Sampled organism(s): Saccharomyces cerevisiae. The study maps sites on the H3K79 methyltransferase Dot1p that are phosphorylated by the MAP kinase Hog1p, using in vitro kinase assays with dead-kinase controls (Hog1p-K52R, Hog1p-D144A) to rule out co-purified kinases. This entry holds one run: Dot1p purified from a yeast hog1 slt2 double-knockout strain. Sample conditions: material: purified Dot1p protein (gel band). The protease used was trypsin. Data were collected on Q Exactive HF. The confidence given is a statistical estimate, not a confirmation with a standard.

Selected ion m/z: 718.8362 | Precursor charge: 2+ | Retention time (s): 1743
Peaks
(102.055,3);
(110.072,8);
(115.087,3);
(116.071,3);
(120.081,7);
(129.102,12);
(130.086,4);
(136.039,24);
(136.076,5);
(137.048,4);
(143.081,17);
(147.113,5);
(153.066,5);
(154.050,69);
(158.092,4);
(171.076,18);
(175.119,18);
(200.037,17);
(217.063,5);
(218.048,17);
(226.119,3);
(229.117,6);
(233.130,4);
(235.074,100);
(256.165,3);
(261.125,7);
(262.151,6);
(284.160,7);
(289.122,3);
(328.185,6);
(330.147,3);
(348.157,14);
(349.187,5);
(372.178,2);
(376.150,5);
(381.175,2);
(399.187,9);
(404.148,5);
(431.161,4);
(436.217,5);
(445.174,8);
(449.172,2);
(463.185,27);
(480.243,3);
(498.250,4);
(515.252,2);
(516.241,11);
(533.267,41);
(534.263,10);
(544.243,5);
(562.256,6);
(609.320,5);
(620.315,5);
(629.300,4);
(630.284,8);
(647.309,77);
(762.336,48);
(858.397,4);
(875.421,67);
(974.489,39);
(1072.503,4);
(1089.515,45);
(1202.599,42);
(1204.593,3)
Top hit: SM(ox)LDVLDNPSSSR
Estimated confidence: 99%
PTMs: oxidation on M2; Molecular formula: C57H97N17O24S; Theoretical neutral mass: 1435.6613 Da; Explained intensity: 70%; Cleavages seen: 10 of 12; Protein match: Uncharacterized protein JIP4 (JIP4, Q03361); Organism: Saccharomyces cerevisiae; Observed mass: 1435.658 Da
Fragment annotation: y1-17 (158.092), b2-64 (171.076), y1 (175.119), b2-18 (217.063), internal-LD (229.117), internal-M(ox)L-28 (233.130), b2 (235.074), internal-M(ox)L (261.125), y2 (262.151), b3-64 (284.160), internal-LDV (328.185), b3-18 (330.147), b3 (348.157), b4-64 (399.187), y4 (436.217), b4-18 (445.174), b4 (463.185), y5-18 (515.252), y5-17 (516.241), y5 (533.267), b5-18 (544.243), b5 (562.256), y6-18 (629.300), y6-17 (630.284), y6 (647.309), y7 (762.336), y8-17 (858.397), y8 (875.421), y9 (974.489), y10 (1089.515), y11 (1202.599)